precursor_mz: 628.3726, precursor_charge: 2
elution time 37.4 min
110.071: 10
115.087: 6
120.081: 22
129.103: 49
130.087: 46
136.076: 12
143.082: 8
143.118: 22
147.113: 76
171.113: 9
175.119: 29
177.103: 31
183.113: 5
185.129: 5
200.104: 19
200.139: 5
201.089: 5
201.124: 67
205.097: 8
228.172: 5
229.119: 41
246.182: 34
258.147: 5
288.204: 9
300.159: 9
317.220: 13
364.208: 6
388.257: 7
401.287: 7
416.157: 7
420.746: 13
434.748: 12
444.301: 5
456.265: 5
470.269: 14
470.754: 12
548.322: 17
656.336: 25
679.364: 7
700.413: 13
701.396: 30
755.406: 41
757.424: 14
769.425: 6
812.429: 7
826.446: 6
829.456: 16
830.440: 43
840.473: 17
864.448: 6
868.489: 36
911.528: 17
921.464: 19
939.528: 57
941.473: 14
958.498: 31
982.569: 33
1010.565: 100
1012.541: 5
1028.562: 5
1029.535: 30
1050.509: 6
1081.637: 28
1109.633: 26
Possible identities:
1. VGLRDDVLAAVK (almost certain)
Mods: none | Chemical formula: C55H98N16O17 | Intensity explained: 52% | Backbone bonds with an ion: 6 of 11 | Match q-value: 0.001 | Measured neutral mass: 1254.731 Da | Stretches of unproven order: V1-D6
Matched peaks:
110.071: 10 = unknown
115.087: 6 = internal AA-CO
120.081: 22 = unknown
129.103: 49 = a2
130.087: 46 = y1-NH3
136.076: 12 = unknown
143.082: 8 = internal AA
143.118: 22 = internal GL-CO
147.113: 76 = y1
171.113: 9 = internal GL
175.119: 29 = unknown
177.103: 31 = unknown
183.113: 5 = unknown
185.129: 5 = internal LA
200.104: 19 = unknown
200.139: 5 = unknown
201.089: 5 = unknown
201.124: 67 = unknown
205.097: 8 = unknown
228.172: 5 = y2-H2O
229.119: 41 = unknown
246.182: 34 = y2
258.147: 5 = unknown
288.204: 9 = unknown
300.159: 9 = unknown
317.220: 13 = y3
364.208: 6 = unknown
388.257: 7 = y4
401.287: 7 = unknown
416.157: 7 = unknown
420.746: 13 = unknown
434.748: 12 = b8++
444.301: 5 = unknown
456.265: 5 = unknown
470.269: 14 = b9++
470.754: 12 = unknown
548.322: 17 = unknown
656.336: 25 = b6
679.364: 7 = unknown
700.413: 13 = unknown
701.396: 30 = unknown
755.406: 41 = b7
757.424: 14 = unknown
769.425: 6 = unknown
812.429: 7 = unknown
826.446: 6 = unknown
829.456: 16 = unknown
830.440: 43 = unknown
840.473: 17 = unknown
864.448: 6 = unknown
868.489: 36 = b8
911.528: 17 = a9
921.464: 19 = unknown
939.528: 57 = b9
941.473: 14 = unknown
958.498: 31 = unknown
982.569: 33 = a10
1010.565: 100 = b10
1012.541: 5 = unknown
1028.562: 5 = unknown
1029.535: 30 = unknown
1050.509: 6 = unknown
1081.637: 28 = y10-H2O
1109.633: 26 = b11

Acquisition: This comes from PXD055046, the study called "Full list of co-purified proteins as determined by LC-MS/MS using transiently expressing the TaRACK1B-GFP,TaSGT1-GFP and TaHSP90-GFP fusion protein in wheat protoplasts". Derived from Triticum aestivum. The protease here was trypsin. Acquired with HCD fragmentation.